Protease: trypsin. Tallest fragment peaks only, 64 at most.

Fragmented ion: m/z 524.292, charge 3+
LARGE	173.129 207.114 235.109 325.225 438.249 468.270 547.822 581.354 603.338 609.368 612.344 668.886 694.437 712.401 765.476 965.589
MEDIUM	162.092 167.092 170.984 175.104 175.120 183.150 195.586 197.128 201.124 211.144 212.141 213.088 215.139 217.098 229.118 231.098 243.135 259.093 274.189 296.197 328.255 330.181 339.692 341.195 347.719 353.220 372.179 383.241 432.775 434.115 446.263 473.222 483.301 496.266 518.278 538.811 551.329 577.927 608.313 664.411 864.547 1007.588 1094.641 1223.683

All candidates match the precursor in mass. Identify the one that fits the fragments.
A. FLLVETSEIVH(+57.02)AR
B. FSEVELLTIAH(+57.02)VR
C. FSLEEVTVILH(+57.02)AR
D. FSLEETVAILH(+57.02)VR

FSLEETVAILH(+57.02)VR, choice D.

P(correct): 90%
Peak annotations: 173.129 is int SL-CO | 175.120 is y1 | 201.124 is int SL | 207.114 is a2 | 213.088 is int ET-H2O | 215.139 is int LE-CO | 217.098 is b2-H2O | 231.098 is int ET | 235.109 is b2 | 243.135 is int LE | 259.093 is int EE | 274.189 is y2 | 330.181 is b3-H2O | 347.719 is y5^2+ | 372.179 is int LEE | 383.241 is y6^2+ | 432.775 is y7^2+ | 446.263 is y11^3+ | 468.270 is y3 | 483.301 is y8^2+ | 538.811 is y9-H2O^2+ | 547.822 is y9^2+ | 581.354 is y4 | 603.338 is y10-H2O^2+ | 612.344 is y10^2+ | 668.886 is y11^2+ | 694.437 is y5 | 712.401 is y12^2+ | 765.476 is y6 | 864.547 is y7 | 965.589 is y8 | 1094.641 is y9 | 1223.683 is y10